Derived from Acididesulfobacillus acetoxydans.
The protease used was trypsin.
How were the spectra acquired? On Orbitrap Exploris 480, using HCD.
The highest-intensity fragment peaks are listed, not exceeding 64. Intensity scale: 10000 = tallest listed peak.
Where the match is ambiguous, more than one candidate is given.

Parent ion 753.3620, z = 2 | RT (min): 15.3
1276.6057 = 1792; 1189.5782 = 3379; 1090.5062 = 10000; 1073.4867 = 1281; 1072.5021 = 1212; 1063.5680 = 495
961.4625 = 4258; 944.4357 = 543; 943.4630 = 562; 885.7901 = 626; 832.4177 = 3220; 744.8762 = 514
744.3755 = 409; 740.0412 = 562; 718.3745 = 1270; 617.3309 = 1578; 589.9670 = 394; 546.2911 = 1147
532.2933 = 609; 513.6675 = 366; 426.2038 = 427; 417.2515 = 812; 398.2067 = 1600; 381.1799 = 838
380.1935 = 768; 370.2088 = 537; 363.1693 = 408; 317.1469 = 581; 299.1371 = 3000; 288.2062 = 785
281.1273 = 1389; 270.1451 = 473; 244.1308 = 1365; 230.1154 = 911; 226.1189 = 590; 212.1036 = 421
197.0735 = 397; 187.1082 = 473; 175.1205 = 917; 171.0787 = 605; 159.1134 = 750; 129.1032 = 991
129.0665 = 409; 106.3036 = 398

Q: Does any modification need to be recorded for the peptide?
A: No.

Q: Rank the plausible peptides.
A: GATSVEENTAEEIR (99%)

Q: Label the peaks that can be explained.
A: y1 (175.1205); y2 (288.2062); y3 (417.2515); y4 (546.2911); y5 (617.3309); y6 (718.3745); y7 (832.4177); y8 (961.4625); y9 (1090.5062); y10 (1189.5782); y11 (1276.6057); b2 (129.0665); b3 (230.1154); b4 (317.1469); y8-H2O (943.4630); y8-NH3 (944.4357); y9-H2O (1072.5021); y9-NH3 (1073.4867); b3-H2O (212.1036); b4-H2O (299.1371); b5-H2O (398.2067); int SV-CO (159.1134); int SV (187.1082)

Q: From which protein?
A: chorismate mutase (DEACI_2585, A0A8S0XY28), residues 7 to 20.

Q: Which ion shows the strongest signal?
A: The peak at m/z 1090.5062 comes from y9, that is, the last 9 residues (EENTAEEIR), charge 1+.

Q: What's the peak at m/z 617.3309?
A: m/z 617.3309 is labelled y5, which refers to the last 5 residues (AEEIR), charge 1+.